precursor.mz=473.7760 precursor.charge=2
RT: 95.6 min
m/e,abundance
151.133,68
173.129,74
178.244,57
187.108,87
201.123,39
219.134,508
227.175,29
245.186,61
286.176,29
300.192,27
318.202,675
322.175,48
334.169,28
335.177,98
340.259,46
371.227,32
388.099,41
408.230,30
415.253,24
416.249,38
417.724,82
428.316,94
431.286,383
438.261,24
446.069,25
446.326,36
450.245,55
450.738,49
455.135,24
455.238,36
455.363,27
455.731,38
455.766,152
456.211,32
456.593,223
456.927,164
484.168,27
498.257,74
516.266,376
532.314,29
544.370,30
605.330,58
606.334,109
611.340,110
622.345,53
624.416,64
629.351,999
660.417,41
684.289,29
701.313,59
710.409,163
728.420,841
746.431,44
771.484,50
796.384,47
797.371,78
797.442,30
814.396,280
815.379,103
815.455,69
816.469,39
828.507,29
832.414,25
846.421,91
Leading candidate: SLSDLLVSL [secure]
Formula: C42H75N9O15
Precursor error: -0.9 ppm
Share of listed intensity explained: 61%
Cleavages seen: 6 of 8
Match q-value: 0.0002
Organism: Homo sapiens
Neutral mass: 945.537 Da
Peak labels:
  173.129 a2
  187.108 internal-VS
  201.123 b2
  219.134 y2
  227.175 internal-LL
  300.192 y3-H2O
  318.202 y3
  431.286 y4
  498.257 b5-H2O
  516.266 b5
  544.370 y5
  611.340 b6-H2O
  629.351 b6
  710.409 b7-H2O
  728.420 b7
  746.431 y7
  797.442 b8-H2O
  815.455 b8

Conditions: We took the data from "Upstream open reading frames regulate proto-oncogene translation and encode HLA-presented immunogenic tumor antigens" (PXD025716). Species: Homo sapiens. Recorded for this sample: material: CD34-enriched hematopoietic progenitor cells from mobilized blood; clinical group: benign (no hematological malignancy); extract: HLA class I peptides (W6/32 immunoaffinity); method: nano-LC-MS/MS, Orbitrap Fusion Lumos, CID, positive. Protease treatment was omitted before the peptides were measured. The technique used to fragment the peptides was CID.